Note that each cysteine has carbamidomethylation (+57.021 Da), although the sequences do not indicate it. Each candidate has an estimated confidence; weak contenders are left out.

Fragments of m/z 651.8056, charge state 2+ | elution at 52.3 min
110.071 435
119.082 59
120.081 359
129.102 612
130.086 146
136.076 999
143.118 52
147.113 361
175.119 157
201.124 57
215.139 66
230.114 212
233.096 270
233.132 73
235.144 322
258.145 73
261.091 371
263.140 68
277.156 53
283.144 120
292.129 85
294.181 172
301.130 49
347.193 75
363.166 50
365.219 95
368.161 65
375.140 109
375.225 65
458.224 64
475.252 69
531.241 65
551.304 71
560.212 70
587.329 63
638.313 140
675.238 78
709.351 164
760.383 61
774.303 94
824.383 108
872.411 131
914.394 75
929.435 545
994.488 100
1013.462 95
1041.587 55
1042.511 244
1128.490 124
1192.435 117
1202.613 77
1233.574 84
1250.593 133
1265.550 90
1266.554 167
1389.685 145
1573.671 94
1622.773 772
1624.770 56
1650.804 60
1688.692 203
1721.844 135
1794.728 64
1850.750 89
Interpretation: MEIGYAYQAEK
Match confidence: 0.99
Close rivals: none close
PTMs: none | Molecular formula: C58H87N13O19S | Share of listed intensity explained: 43% | Cleavages seen: 8 of 10
Peaks accounted for: Imm-Y 136.076; y1-H2O 129.102; y8 929.435; b2 261.091; y1 147.113; a2 233.096; y9 1042.511; y6 709.351; y1-NH3 130.086; y5 638.313; y7 872.411; GYA internal 292.129; y3 347.193; y2-H2O 258.145; y4 475.252; y4-NH3 458.224; AYQ internal 363.166

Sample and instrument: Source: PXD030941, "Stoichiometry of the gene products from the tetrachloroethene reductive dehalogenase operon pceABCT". Digestion protease: trypsin. What were the spectra measured on? Orbitrap Exploris 480.